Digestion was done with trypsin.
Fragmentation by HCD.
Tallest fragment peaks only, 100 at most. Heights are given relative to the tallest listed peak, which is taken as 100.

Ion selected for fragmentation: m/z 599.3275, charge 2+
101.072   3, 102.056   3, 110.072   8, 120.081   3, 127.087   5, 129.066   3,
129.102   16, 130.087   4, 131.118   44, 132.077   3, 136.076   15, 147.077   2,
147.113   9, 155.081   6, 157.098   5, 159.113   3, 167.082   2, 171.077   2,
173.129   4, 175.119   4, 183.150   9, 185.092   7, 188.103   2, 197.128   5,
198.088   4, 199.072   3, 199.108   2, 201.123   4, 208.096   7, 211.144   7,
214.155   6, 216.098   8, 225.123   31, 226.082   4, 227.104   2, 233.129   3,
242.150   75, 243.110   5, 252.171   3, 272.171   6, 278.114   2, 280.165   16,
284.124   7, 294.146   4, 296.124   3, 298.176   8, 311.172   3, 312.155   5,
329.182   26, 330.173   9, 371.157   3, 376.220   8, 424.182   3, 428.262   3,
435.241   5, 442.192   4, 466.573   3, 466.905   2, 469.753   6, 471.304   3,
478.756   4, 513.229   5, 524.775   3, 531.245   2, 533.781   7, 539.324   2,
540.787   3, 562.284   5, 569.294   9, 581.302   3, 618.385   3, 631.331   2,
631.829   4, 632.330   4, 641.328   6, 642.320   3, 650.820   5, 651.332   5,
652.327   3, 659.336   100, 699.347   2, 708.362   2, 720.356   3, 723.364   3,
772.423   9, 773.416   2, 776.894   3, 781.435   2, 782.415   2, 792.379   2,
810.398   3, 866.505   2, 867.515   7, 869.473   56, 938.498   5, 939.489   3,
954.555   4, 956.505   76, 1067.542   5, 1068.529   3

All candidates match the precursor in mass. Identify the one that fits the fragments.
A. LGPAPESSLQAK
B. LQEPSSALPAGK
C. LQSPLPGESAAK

C.

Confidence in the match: firm, 99%
Identified fragments:
147.113 → y1
376.220 → y4
562.284 → y6
659.336 → y7
330.173 → y7 2+
772.423 → y8
869.473 → y9
435.241 → y9 2+
956.505 → y10
478.756 → y10 2+
242.150 → b2
329.182 → b3
539.324 → b5
129.102 → y1-H2O
130.087 → y1-NH3
201.123 → y2-NH3
641.328 → y7-H2O
938.498 → y10-H2O
469.753 → y10-H2O 2+
1067.542 → y11-NH3
533.781 → y11-H2O 2+
225.123 → b2-NH3
311.172 → b3-H2O
312.155 → b3-NH3
214.155 → a2
127.087 → internal PG-CO
155.081 → internal PG
157.098 → internal SP-CO
167.082 → internal SP-H2O
183.150 → internal PL-CO
185.092 → internal SP
188.103 → internal QS-CO
198.088 → internal QS-H2O
211.144 → internal PL
216.098 → internal QS
280.165 → internal SPL-H2O
284.124 → internal PGE
298.176 → internal SPL
371.157 → internal PGES
442.192 → internal PGESA
513.229 → internal PGESAA
101.072 → immonium Q
102.056 → immonium E